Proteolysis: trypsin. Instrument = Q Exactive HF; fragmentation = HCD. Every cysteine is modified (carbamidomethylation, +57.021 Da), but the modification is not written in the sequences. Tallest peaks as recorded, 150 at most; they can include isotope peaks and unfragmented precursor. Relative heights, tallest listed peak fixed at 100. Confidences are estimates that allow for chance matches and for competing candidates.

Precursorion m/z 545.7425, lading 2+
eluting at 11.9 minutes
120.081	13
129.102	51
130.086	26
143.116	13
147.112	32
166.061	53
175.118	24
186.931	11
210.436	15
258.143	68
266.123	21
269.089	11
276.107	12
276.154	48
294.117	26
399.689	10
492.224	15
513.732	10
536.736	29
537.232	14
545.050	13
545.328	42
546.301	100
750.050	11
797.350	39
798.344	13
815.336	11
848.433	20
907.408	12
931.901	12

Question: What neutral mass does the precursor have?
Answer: M = (m/z − 1.00728) × 2 = 1089.470 Da.

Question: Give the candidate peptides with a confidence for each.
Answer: {"[Formyl]-HQGTFTDEK": "fairly high, 90%"}

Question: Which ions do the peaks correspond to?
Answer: 120.081 F immonium, 129.102 y1-H2O, 130.086 y1-NH3, 147.112 y1, 166.061 b1, 258.143 y2-H2O, 266.123 a2, 276.107 b2-H2O, 276.154 y2, 294.117 b2, 492.224 y4, 536.736 parent-H2O++, 537.232 parent-H2O++ M+1, 797.350 y7, 798.344 y7 M+1, 815.336 b7, 907.408 y8-H2O

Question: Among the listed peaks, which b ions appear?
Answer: b1, b2 and b7.

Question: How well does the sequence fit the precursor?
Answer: With a calculated m/z of 545.7436, the error comes to -2.1 ppm.

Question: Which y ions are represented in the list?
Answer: y1, y2, y4 and y7.

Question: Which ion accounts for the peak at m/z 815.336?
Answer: m/z 815.336 represents b7, namely the first 7 residues (HQGTFTD), charge 1+.